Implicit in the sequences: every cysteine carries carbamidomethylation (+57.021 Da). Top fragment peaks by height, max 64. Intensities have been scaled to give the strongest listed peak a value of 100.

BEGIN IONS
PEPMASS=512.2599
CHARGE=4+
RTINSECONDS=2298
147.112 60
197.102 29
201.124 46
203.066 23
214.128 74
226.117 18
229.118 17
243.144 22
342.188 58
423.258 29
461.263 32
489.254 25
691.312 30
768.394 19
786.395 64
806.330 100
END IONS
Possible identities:
#1 GRQFSDDIVNKFTDYLK (90%)
Molecular formula: C92H140N24O29; Calculated mass: 2045.0218 Da; Cleavages seen: 8 of 16; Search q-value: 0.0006; Protein: Venom protein (A0A646QEM9); Residues: 142-158; Order taken from the database: G1-R2, S5-D6, I8-K11, F12-D14, Y15-L16
Peak labels: 147.112 y1; 423.258 y3; 786.395 y6; 214.128 b2; 342.188 b3; 489.254 b4; 691.312 b6; 806.330 b7; 768.394 y6-H2O; 197.102 b2-NH3; 201.124 internal-DI-CO; 203.066 internal-SD; 229.118 internal-DI; 243.144 internal-NK

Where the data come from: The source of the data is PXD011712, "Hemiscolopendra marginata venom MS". organism=Hemiscolopendra marginata. Conditions of this sample: material: whole venom; treatment: spiked with E. coli protein standards. Protease for the digest: trypsin. What were the spectra measured on? Q Exactive.